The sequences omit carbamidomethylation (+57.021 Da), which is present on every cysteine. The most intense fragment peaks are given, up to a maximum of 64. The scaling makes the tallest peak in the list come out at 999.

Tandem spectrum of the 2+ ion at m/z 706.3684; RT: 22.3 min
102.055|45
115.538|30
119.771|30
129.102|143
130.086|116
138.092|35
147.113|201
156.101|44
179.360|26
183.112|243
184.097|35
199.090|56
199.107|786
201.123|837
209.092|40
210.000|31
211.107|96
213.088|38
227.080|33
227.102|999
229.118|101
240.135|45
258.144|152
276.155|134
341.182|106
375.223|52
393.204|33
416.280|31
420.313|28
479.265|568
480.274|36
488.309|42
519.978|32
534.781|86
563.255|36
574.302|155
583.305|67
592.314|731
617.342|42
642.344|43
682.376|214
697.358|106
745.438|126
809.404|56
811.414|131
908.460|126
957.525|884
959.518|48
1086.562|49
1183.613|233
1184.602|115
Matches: {"EVPEPDKELVEK": "almost certain, 99%"}
Molecular formula: C62H102N14O23
Theoretical neutral mass: 1410.7242 Da
Precursor error: -1.4 ppm
Bonds covered: 8 of 11
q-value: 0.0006
Measured neutral mass: 1410.722 Da
Cleavage: one end was not made by the enzyme
Ion assignments:
- 102.06: a1
- 129.10: y1-H2O
- 130.09: y1-NH3
- 147.11: y1
- 199.11: internal PE-CO
- 201.12: a2
- 209.09: internal PE-H2O
- 211.11: b2-H2O
- 213.09: internal PD
- 227.10: internal PE
- 229.12: b2
- 258.14: y2-H2O
- 276.16: y2
- 341.18: internal PDK
- 375.22: y3
- 479.27: y8++
- 488.31: y4
- 534.78: y9-H2O++
- 583.31: y10-H2O++
- 592.31: y10++
- 682.38: internal PDKELV
- 697.36: precursor-H2O++
- 745.44: y6
- 957.53: y8
- 1086.56: y9
- 1183.61: y10

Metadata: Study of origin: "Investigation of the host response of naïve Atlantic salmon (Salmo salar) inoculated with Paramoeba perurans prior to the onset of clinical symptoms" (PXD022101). Taxon: Salmo salar. Serum diluted in Tris/SDS buffer, reduced with DTT, FASP clean-up, iodoacetamide alkylation, trypsin digestion, C18 StageTip desalting; 60 min C18 nanoLC gradient, Q Exactive data-dependent top-12 HCD, label-free. The digest was prepared with trypsin. MS2 spectra: HCD, acquired on Q Exactive.